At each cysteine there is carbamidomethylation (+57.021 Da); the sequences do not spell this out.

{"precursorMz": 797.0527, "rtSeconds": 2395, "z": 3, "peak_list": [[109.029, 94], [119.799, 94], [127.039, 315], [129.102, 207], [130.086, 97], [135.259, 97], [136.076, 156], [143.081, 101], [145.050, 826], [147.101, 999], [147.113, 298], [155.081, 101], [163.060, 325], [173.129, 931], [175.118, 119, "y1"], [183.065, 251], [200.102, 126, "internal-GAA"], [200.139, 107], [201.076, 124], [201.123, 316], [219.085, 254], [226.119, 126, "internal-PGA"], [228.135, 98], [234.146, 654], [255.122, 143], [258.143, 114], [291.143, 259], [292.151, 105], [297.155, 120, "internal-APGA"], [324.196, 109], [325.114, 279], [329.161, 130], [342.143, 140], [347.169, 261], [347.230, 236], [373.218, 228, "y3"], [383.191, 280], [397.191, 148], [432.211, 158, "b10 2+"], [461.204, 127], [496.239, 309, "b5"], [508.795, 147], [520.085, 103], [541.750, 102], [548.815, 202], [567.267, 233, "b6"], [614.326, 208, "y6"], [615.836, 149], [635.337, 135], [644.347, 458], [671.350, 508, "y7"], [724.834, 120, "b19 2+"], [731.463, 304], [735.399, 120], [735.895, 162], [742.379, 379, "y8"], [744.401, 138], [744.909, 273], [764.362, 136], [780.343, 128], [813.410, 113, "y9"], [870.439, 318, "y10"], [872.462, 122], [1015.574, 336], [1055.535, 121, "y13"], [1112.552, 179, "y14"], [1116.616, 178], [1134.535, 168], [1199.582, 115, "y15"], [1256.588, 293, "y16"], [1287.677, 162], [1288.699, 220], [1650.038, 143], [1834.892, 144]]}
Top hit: FHGPGAPGAAAGAAGSGGGAGAAGPGSPTR - 0.99
PTMs: none
Molecular formula: C100H153N35O34
Calculated mass: 2388.1319 Da
Mass error: +1.8 ppm
Cleavages seen: 15 of 29
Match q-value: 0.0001
Protein match: Uncharacterized protein (CHLRE_03g156700v5, A0A2K3DW27)
Neutral mass: 2388.136 Da
Residues the ladder does not order: F1-G5, P7-A10, A11-A14, P25-S27, P28-T29

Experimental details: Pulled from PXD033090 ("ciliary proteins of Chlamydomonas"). Sampled organism(s): Chlamydomonas reinhardtii. Digestion protease: trypsin. These are HCD spectra acquired on Q Exactive HF.